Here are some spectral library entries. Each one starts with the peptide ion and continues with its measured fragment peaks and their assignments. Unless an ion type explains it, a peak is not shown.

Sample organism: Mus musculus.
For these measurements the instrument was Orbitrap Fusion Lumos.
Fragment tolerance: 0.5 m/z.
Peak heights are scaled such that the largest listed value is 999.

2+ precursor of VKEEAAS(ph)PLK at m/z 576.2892
129.11 999 y1-H2O
147.07 248 y1
228.13 114 b2
357.25 203 y3 or b3
426.26 76 y4-H3PO4
477.94 331 y9-H3PO4^2
497.32 113 y5-H3PO4
568.26 94 y6-H3PO4
697.37 190 b7-H3PO4 or y7-H3PO4
826.41 315 y8-H3PO4
827.43 141 y8-H3PO4+i
906.44 78 y8-H2O
924.42 93 y8
Est. probability: 99%